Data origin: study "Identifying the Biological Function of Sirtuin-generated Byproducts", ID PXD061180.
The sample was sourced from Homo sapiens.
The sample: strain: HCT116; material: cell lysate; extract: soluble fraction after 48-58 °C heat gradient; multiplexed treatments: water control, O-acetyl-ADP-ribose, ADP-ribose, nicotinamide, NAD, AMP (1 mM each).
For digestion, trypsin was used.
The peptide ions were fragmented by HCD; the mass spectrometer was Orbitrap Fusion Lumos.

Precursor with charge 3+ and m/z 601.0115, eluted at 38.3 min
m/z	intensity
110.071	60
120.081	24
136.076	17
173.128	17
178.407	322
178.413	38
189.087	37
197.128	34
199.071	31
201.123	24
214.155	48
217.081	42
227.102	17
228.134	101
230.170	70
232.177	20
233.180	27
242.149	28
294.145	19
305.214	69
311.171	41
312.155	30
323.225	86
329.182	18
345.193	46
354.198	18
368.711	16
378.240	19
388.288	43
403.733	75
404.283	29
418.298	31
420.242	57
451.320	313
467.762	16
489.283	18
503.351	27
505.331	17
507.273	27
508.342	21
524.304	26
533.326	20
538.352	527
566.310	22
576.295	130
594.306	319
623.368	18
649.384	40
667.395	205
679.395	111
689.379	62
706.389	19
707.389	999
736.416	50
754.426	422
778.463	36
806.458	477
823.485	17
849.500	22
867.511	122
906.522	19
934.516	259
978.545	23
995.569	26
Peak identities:
ion	m/z
internal-SL-CO	173.13
internal-SE-CO	189.09
internal-SE-H2O	199.07
internal-SL	201.12
internal-QL-CO	214.16
internal-SE	217.08
internal-VQ	228.13
internal-QL	242.15
cleaved tag	305.21
internal-QLS-H2O	311.17
internal-QLS	329.18
y4-H2O^2	368.71
b1	420.24
y1	451.32
y6-H2O^2	489.28
b2	507.27
y2	538.35
a3	566.31
b3-H2O	576.30
b3	594.31
y3-H2O	649.38
y3	667.40
a4	679.40
b4-H2O	689.38
b4	707.39
y4-H2O	736.42
y4	754.43
a5	778.46
b5	806.46
y5-H2O	849.50
y5	867.51
a6	906.52
b6	934.52
y6-NH3	978.55
y6	995.57
Candidates:
#1 [TMTpro]-DSSLVQLSESK[TMTpro] (secure)
Formula: C65[13C]14H135N15[15N]4O27
Precursor mass error: +0.0 ppm
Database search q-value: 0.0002
Protein: Calcium-binding and coiled-coil domain-containing protein 1 (CALCOCO1, Q9P1Z2)
Position in protein: 459-469
Species: Homo sapiens
Precursor neutral mass: 1800.013 Da